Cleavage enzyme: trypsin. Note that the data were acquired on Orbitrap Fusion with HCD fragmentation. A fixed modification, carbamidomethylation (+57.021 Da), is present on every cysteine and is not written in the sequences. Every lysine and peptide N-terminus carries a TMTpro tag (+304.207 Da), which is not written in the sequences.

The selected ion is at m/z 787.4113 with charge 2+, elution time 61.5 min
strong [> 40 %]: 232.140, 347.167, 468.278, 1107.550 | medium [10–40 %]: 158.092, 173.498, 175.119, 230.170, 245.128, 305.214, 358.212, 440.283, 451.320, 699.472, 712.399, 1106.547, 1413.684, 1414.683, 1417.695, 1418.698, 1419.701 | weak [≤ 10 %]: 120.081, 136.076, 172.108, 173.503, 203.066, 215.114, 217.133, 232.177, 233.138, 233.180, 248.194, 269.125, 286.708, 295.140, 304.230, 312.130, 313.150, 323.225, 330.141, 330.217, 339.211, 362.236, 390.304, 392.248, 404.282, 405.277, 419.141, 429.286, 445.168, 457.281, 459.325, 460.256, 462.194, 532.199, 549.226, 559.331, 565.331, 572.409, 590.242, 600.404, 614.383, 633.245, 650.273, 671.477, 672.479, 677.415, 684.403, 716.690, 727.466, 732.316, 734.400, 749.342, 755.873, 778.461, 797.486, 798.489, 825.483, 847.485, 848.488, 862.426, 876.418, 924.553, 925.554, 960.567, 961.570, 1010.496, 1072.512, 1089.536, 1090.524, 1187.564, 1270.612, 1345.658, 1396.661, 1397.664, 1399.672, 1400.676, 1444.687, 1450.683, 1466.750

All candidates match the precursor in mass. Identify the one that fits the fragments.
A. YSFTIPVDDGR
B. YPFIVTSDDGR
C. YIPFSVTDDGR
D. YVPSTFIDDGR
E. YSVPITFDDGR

Choose B, YPFIVTSDDGR. Ion matches (b and y): 6 for A, 14 for B, 8 for C, 6 for D and 6 for E.

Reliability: 0.99
Annotation: imm F 120.081; imm Y 136.076; y1-NH3 158.092; y1 175.119; int SD 203.066; y2-NH3 215.114; int PF-CO 217.133; y2 232.140; int PF 245.128; whole tag 305.214; y3-NH3 330.141; y3 347.167; int PFI 358.212; int TSDD 419.141; a1 440.283; y4-NH3 445.168; int PFIV 457.281; y4 462.194; b1 468.278; y5-NH3 532.199; y5 549.226; b2 565.331; y6-NH3 633.245; y6 650.273; a3 684.403; b3 712.399; y7-NH3 732.316; y7 749.342; a4 797.486; b4 825.483; y8 862.426; b5 924.553; y10 1106.547
Probably mixed in: SVNELIYK [z=2] - y1 451.320; y2 614.383; y3 727.466; b4 734.400; b5 847.485; b6 960.567